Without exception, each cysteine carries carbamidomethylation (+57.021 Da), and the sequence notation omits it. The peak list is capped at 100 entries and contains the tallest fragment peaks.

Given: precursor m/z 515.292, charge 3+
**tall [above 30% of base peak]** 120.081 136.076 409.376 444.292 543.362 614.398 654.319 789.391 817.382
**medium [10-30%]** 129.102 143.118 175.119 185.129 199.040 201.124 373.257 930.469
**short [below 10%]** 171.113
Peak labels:
136.076,Imm-Y
614.398,y6
444.292,y4
817.382,b7
543.362,y5
789.391,a7
654.319,b6
930.469,b8
175.119,y1
373.257,y3
185.129,internal LA
143.118,internal AV-28
171.113,internal AV
Possible sequences: {"DRPVEGYLAVAVVR": 0.99}
Modifications: none | Formula: C69H114N20O20 | Monoisotopic mass: 1542.8518 Da | Intensity explained: 81% | Cleavages seen: 7 of 13 | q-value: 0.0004 | Protein match: Lactotransferrin (LTF, P02788) | Measured neutral mass: 1542.854 Da | Order not shown by the fragments: D1-G6

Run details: The sample was taken from Homo sapiens. Quantitative label-free proteomics of neutrophil extracellular trap (NET) proteins released by ultra-pure neutrophils stimulated with PMA (NOX2-dependent) or the calcium ionophore A23187 (NOX2-independent) for 4 h. These runs hold NETs from three healthy donors, each stimulated with both agonists; the wider study also compares rheumatoid arthritis and lupus neutrophils. Recorded for this sample: material: neutrophil extracellular trap proteins (nuclease-released); treatment: PMA (phorbol 12-myristate 13-acetate); dose: 50 nM; time: 4 h stimulation; medium: RPMI 1640 with 2% human AB serum. Cleaved with trypsin. Instrument for these spectra: Q Exactive.